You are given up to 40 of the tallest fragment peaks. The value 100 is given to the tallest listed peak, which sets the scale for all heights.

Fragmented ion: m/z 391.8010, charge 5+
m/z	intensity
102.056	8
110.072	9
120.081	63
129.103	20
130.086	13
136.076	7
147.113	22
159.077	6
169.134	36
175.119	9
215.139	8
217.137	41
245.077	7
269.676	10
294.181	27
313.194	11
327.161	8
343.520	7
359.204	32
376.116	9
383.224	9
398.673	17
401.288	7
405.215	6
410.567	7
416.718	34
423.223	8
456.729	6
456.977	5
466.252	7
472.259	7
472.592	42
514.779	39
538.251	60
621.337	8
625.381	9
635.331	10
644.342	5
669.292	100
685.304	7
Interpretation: LEFERHDPVDGRISER, strong, 90%
Theoretical neutral mass: 1953.9657 Da
Share of listed intensity explained: 29%
Backbone bonds with an ion: 5 of 15
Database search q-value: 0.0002
From protein: Calcium uptake protein 1, mitochondrial (Micu1, Q8VCX5)
Residues: 312-327
Taxon: Mus musculus
Measured neutral mass: 1953.969 Da
Stretches of unproven order: L1-D7, G11-E15
Marked peaks:
immonium E: 102.056
immonium H: 110.072
immonium F: 120.081
y1: 175.119
a2: 215.139
y9 3+: 343.520
y6 2+: 359.204
y7 2+: 416.718
y8 2+: 466.252
y9 2+: 514.779

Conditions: Sampled organism(s): Mus musculus. Protein cleavage by trypsin. MS2 spectra: HCD, acquired on Q Exactive HF.